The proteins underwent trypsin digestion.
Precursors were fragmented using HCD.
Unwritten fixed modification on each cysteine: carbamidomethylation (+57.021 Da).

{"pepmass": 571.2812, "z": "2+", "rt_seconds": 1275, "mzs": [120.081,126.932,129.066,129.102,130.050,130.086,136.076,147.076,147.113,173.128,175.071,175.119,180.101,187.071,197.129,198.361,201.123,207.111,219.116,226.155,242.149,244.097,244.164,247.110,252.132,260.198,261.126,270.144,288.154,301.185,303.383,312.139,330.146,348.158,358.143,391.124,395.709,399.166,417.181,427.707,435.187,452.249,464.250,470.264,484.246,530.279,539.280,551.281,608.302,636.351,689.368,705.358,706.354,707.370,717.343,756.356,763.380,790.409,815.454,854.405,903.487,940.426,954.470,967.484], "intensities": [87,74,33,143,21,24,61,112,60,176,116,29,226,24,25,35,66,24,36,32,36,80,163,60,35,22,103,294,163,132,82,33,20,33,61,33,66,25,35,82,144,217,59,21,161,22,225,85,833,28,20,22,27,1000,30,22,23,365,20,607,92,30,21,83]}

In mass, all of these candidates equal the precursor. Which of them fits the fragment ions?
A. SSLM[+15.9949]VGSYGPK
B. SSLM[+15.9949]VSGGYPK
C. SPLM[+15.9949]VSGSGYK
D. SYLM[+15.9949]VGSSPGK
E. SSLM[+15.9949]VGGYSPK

Select A (SSLM[+15.9949]VGSYGPK).

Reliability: 0.99
Matched peaks: 147.113 -> y1; 244.164 -> y2; 301.185 -> y3; 464.250 -> y4; 551.281 -> y5; 608.302 -> y6; 707.370 -> y7; 854.405 -> y8; 427.707 -> y8²⁺; 967.484 -> y9; 484.246 -> y9²⁺; 175.071 -> b2; 288.154 -> b3; 435.187 -> b4; 129.102 -> y1-H2O; 130.086 -> y1-NH3; 226.155 -> y2-H2O; 689.368 -> y7-H2O; 790.409 -> y8-CH4SO; 395.709 -> y8-CH4SO²⁺; 903.487 -> y9-CH4SO; 452.249 -> y9-CH4SO²⁺; 270.144 -> b3-H2O; 417.181 -> b4-H2O; 147.076 -> a2; 539.280 -> prec-CH4SO²⁺; 173.128 -> int SL-CO; 201.123 -> int SL; 219.116 -> int M[+15.9949]V-CO; 247.110 -> int M[+15.9949]V; 261.126 -> int LM[+15.9949]; 330.146 -> int SLM[+15.9949]-H2O; 348.158 -> int SLM[+15.9949]; 136.076 -> Y immonium